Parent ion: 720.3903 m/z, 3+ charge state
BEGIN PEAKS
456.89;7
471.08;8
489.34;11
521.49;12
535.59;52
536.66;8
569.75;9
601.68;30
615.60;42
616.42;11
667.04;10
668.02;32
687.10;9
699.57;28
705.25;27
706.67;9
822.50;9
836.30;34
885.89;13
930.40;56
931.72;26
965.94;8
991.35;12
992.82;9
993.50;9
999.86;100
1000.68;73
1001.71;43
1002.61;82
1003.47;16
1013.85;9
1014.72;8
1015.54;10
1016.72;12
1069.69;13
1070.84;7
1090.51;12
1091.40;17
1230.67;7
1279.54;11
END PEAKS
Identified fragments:
- 456.89: y9-H2O++
- 489.34: y5
- 535.59: b7++
- 615.60: b8++
- 667.04: y12++
- 705.25: y7
- 836.30: b12++
- 885.89: b13++
- 930.40: y9
- 993.50: b16++
- 1069.69: b7
- 1070.84: b7 13C
- 1090.51: y10
Possible identities:
- (+304.21)-RPVLGLEC(+57.02)PQSEVSGAR (99%)
Modified residues: a TMTpro tag on the N-terminus and carbamidomethylation on C8 | Molecular formula: C85[13C]7H156N26[15N]2O29S | Error: +0.1 ppm | Intensity explained: 33% | Backbone bonds with an ion: 7 of 16 | Order not fixed by the main ion series: R1-G5, L6-E7, P9-Q10, S11-E12, S14-A16

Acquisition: Derived from Mus musculus. Sample details: material: retina; mixed conditions: nine mouse strains at 4, 12 and 18 months, both sexes, plus pooled carrier channel. Digestion: trypsin. Acquisition: CID on Orbitrap Eclipse. Expect fragment mass errors of up to 0.5 m/z.